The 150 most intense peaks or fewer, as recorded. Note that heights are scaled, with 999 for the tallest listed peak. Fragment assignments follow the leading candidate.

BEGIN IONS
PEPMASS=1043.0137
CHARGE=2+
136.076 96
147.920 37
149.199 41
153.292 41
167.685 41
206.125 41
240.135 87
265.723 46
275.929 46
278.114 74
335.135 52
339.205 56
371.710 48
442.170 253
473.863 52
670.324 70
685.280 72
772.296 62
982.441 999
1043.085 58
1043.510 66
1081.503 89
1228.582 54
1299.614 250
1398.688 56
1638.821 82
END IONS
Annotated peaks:
  442.170 y4
  685.280 y6
  772.296 y7
  982.441 y9
  1081.503 y10
  1228.582 y11
  1299.614 y12
  1398.688 y13
  670.324 b7-NH3
  240.135 PAA internal
  278.114 YN internal
  335.135 GYN internal
  339.205 PAAV internal
  136.076 immonium Y
Candidates:
* IGYNPAAVAFVPISGWHGDN 90%
PTMs: none
Formula: C97H137N25O27
Error: +0.6 ppm
Backbone bonds with an ion: 8 of 19
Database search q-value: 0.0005
Cleavage: one end was not made by the enzyme

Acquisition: The study covers Spodoptera frugiperda and Trichoplusia ni. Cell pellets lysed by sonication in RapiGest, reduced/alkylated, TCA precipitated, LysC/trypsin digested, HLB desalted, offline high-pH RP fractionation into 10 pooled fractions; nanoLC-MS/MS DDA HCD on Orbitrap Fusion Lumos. Sample conditions: strain: High Five; material: cells; extract: tryptic peptides, high pH reversed-phase prefractionated; method: MaxQuant Andromeda peak list, HCD FTMS. Proteins were digested with trypsin. These are deconvoluted peaks, so an ion of higher charge, the precursor included, can appear at its 1+ m/z.